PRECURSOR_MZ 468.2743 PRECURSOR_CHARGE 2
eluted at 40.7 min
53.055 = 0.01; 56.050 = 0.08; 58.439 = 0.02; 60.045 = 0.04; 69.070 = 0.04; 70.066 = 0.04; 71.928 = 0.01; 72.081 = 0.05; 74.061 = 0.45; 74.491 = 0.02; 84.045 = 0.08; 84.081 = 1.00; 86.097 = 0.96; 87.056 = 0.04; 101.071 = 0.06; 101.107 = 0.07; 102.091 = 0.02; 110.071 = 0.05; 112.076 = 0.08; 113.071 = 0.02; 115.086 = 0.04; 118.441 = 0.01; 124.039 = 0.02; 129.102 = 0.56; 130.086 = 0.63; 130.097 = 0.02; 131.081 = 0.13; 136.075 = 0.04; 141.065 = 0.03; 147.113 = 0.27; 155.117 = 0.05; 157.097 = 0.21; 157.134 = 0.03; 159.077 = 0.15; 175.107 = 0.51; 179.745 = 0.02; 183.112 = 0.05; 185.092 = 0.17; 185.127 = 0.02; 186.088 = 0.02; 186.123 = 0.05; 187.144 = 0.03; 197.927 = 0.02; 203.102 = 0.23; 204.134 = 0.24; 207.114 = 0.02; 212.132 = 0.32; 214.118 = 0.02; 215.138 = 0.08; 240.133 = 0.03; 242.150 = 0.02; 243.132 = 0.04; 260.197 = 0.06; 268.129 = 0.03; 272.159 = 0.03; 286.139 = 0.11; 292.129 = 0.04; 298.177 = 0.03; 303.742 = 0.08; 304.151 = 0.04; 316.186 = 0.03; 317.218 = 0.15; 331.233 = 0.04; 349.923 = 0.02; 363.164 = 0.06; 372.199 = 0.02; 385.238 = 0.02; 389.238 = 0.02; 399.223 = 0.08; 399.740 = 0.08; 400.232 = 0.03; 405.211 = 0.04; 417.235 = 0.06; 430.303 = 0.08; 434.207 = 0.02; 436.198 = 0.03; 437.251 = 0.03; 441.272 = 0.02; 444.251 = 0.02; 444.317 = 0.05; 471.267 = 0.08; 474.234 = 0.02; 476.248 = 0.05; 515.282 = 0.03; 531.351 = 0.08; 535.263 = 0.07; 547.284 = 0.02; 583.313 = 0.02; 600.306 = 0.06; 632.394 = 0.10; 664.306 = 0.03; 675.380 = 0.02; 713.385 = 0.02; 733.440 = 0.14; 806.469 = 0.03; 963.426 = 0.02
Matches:
1. TTTTTLLGK (near certain)
Mods: none; Precursor mass error: +0.6 ppm; Bond coverage: 7 of 8; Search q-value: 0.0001; Source protein: UDP-N-acetylmuramoylalanine--D-glutamate ligase (murD, A0ABM9MP43); Neutral mass: 934.534 Da
Peak identities: 74.06 a1 | 84.08 immonium K-NH3 | 86.10 immonium L/I | 101.11 immonium K | 129.10 y1-H2O | 130.09 y1-NH3 | 147.11 y1 | 175.11 a2 | 185.09 b2-H2O | 186.12 y2-H2O | 187.14 int. TL-CO | 203.10 b2 | 204.13 y2 | 215.14 int. TL | 286.14 b3-H2O | 298.18 int. TTL-H2O | 304.15 b3 | 316.19 int. TTL | 317.22 y3 | 417.24 int. TTTL | 430.30 y4 | 531.35 y5 | 632.39 y6 | 733.44 y7

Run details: The biological source of the sample is Fructobacillus tropaeoli. Experimental condition: strain: CRL 2034; material: cell-free extract; medium: MRSf; time: 24 h growth; extract: size-exclusion chromatography selenium peak fraction, trypsin digest. The peptides come from proteins digested with trypsin. Instrument = Q Exactive HF; fragmentation = HCD.